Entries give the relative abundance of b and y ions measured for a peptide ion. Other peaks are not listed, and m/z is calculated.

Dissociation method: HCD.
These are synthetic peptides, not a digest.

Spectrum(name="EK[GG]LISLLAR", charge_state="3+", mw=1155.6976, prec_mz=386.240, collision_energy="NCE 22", m_z=[175.119, 180.124, 236.666, 246.156, 280.182, 336.724, 343.198, 359.240, 372.188, 472.324, 485.272, 559.356, 598.356, 672.440, 685.388, 798.472], int=[6, 9, 6, 38, 6, 1, 2, 100, 8, 29, 18, 71, 7, 4, 19, 12], ann=["y1", "y3++", "y4++", "y2", "y5++", "y6++", "b5++", "y3", "b2", "y4", "b3", "y5", "b4", "y6", "b5", "b6"])

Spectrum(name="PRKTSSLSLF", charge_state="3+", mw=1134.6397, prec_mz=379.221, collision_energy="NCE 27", m_z=[166.086, 254.161, 279.170, 329.188, 385.730, 429.246, 485.788, 570.336, 657.368, 770.452, 857.484], int=[100, 3, 3, 3, 8, 33, 24, 5, 9, 9, 17], ann=["y1", "b2", "y2", "b6++", "b7++", "b8++", "b9++", "b5", "b6", "b7", "b8"])

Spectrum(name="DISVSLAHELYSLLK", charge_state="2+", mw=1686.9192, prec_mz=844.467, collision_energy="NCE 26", m_z=[147.113, 229.118, 260.197, 316.150, 460.313, 623.376, 637.361, 686.895, 730.411, 823.431, 865.503, 1002.562, 1073.599, 1186.683, 1273.715, 1315.653], int=[49, 31, 49, 60, 26, 32, 57, 31, 88, 26, 36, 89, 92, 40, 100, 22], ann=["y1", "b2", "y2", "b3", "y4", "y5", "y11++", "y12++", "y13++", "b8", "y7", "y8", "y9", "y10", "y11", "b12"])

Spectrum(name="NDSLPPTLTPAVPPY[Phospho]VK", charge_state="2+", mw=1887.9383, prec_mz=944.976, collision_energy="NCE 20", m_z=[147.113, 230.077, 317.109, 430.193, 683.316, 730.383, 786.925, 838.430, 939.478, 950.475, 1051.522, 1206.636, 1362.707, 1459.760], int=[1, 2, 2, 5, 49, 100, 3, 5, 7, 9, 5, 35, 3, 22], ann=["y1", "b2", "b3", "b4", "y5", "y13++", "y14++", "b8", "b9", "y8", "y9", "b12", "y12", "y13"])

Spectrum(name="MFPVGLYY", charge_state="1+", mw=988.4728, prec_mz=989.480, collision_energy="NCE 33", m_z=[279.116, 345.145, 376.169, 475.237, 515.250, 532.259, 645.343, 711.371, 808.406, 858.440], int=[18, 10, 14, 5, 2, 14, 40, 100, 16, 5], ann=["b2", "y2", "b3", "b4", "y4", "b5", "b6", "y6", "b7", "y7"])